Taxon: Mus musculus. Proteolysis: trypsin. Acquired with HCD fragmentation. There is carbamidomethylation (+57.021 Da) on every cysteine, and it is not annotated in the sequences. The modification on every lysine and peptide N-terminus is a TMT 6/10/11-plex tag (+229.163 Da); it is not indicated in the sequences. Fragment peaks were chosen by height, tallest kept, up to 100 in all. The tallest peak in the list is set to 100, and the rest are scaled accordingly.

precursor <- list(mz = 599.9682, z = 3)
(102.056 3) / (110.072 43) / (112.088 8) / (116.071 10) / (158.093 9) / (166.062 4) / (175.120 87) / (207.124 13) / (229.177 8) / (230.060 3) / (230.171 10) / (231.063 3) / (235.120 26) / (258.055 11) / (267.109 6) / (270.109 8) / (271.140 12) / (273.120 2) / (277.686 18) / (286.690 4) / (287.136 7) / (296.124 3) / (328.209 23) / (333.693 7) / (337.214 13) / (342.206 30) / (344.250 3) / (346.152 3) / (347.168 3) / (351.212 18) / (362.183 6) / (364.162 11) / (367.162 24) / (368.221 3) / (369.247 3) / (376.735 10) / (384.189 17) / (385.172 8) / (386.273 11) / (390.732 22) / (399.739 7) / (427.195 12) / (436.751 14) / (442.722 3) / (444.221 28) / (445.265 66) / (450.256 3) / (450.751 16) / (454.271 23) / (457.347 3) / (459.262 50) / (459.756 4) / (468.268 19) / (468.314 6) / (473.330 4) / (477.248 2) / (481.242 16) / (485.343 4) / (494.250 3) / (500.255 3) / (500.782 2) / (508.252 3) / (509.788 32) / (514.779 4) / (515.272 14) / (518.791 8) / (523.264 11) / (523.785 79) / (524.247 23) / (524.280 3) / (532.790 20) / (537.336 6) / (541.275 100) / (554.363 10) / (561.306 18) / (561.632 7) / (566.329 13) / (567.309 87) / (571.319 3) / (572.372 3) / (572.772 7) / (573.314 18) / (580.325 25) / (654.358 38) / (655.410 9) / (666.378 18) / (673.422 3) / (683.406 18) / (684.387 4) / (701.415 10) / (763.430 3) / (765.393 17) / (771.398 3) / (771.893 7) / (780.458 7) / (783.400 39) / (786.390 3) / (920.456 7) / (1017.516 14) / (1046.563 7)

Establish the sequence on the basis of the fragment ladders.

The 3+ precursor at m/z 599.9682 corresponds to a neutral mass of 1796.883 Da.

y ions read from the C-terminal end; the starting point is water plus a proton (19.018):
y1 175.120: +156.102 = R
y3 347.168: +172.048 = tentatively D + G, order unknown
y4 444.221: +97.053 = P
y5 541.275: +97.054 = P
y6 654.358: +113.083 = L/I
y7 783.400: +129.042 = E
y8 920.456: +137.056 = H
y9 1017.516: +97.060 = P
Intact peptide (MH+) less the final y ion: 780.37 = a gap, not read here

The b series goes from the N-terminus, and its starting value is a proton (1.007):
b1 386.273: +385.266 = R with the terminal +229.16
b2 485.343: +99.070 = V

The complement of y 1017.516 lies 296.04 from b 485.343: a gap, not read here

So far the sequence reads RV[296.04]PHELPP[172.048]R, with masses in place of the unread parts. Read L as L or I.

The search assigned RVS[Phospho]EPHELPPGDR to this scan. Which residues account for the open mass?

296.04 Da is S[Phospho]E, whose residues add up to 296.041.
172.048 Da is GD, whose residues add up to 172.048.
Whole peptide: calculated 1796.877 Da, measured 1796.883.

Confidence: 0.99
Annotated peaks: {"y1": 175.120, "y3": 347.168, "y4": 444.221, "y5": 541.275, "y5++": 271.140, "y6": 654.358, "y7": 783.400, "y8": 920.456, "y9": 1017.516, "b1": 386.273, "b2": 485.343, "b6++": 508.252, "b7++": 572.772, "y1-NH3": 158.093, "y2-NH3": 273.120, "y4-NH3": 427.195, "y5-H2O": 523.264, "y5-NH3": 524.247, "y7-H2O": 765.393, "y9-H2O++": 500.255, "b2-NH3": 468.314, "b3-H3PO4": 554.363, "b3-H3PO4++": 277.686, "b4-H3PO4": 683.406, "b4-H3PO4++": 342.206, "b5-H3PO4": 780.458, "b5-H3PO4++": 390.732, "b6-H3PO4++": 459.262, "b7-H3PO4": 1046.563, "b7-H3PO4++": 523.785, "b8-H3PO4++": 580.325, "a2": 457.347, "p-H3PO4+++": 567.309, "internal PH-CO": 207.124, "internal PH": 235.120, "internal HE": 267.109, "internal PGD": 270.109, "internal EPH-H2O": 346.152, "internal EPH": 364.162, "internal PPGD": 367.162, "internal PHEL": 477.248, "Imm-E": 102.056, "Imm-H": 110.072, "Imm-R-NH3": 112.088, "whole tag": 230.171}